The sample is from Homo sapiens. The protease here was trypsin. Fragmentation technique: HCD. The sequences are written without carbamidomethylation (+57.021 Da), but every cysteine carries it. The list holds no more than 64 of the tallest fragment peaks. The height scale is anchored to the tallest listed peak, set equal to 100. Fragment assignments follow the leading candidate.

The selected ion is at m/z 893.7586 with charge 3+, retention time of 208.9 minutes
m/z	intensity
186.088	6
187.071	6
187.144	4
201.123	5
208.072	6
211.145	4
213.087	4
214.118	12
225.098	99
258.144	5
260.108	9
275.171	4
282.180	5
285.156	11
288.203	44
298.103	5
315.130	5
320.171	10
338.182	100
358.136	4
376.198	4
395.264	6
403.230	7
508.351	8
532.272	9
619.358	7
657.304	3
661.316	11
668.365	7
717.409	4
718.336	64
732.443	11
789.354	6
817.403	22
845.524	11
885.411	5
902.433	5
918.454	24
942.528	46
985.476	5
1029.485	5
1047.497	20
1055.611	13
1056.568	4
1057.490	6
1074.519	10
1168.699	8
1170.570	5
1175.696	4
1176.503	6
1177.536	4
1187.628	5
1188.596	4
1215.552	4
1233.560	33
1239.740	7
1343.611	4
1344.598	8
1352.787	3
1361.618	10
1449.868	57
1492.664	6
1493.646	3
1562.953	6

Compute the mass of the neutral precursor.
2678.254 Da, found by subtracting 1.00728 from the m/z and multiplying the difference by 3.

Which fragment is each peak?
288.20 (y2); 403.23 (y3); 532.27 (y4); 661.32 (y5); 718.34 (y6); 817.40 (y7); 918.45 (y8); 1047.50 (y9); 1233.56 (y11); 1361.62 (y12); 1492.66 (y13); 214.12 (b2); 285.16 (b3); 789.35 (b7); 902.43 (b8); 1074.52 (b10); 1029.49 (y9-H2O); 1215.55 (y11-H2O); 1343.61 (y12-H2O); 1344.60 (y12-NH3); 657.30 (b6-NH3); 885.41 (b8-NH3); 985.48 (b9-H2O); 1057.49 (b10-NH3); 1170.57 (b11-NH3); 186.09 (internal NA); 187.07 (internal GE); 201.12 (internal TV); 258.14 (internal TVG); 260.11 (internal MQ); 315.13 (internal QGE); 358.14 (internal NQD)

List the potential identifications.
1. VNAFNQDITALMQGEETVGEEDIR, probability 99%

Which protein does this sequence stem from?
Interferon-induced GTP-binding protein Mx1 (MX1, P20591), residues 379 to 402.

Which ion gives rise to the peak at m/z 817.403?
m/z 817.403 is due to y7, that is, the last 7 residues (VGEEDIR), charge 1+.

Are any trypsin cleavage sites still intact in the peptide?
None were missed.